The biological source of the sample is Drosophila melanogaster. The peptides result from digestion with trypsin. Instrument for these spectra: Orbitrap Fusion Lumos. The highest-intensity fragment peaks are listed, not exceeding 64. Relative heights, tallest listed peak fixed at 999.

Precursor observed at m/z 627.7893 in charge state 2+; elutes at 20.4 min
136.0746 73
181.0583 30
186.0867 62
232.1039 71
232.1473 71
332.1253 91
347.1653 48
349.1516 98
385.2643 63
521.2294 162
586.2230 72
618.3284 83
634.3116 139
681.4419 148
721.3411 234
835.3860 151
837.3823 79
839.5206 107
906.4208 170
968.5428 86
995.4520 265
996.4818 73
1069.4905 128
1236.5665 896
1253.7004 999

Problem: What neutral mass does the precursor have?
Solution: Taking the proton mass 1.00728 off the m/z and then multiplying by 2 gives 1253.564 Da.

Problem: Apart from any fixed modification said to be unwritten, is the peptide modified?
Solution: Yes, report deamidation on N10.

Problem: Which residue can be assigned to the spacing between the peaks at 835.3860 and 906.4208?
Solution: The peaks are 71.0348 apart, matching alanine (A) with residue mass 71.0371.

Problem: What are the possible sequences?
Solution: QGYANSLSSN[Deamidated]GR
Probability correct: 0.85
Could also be: other - 0.15

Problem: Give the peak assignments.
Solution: imm Y at 136.0746; b2 at 186.0867; b3-NH3 at 332.1253; y3 at 347.1653; b3 at 349.1516; y5 at 521.2294; y6 at 634.3116; y7 at 721.3411; y8 at 835.3860; y9 at 906.4208; y10 at 1069.4905

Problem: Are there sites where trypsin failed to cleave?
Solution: No missed cleavages.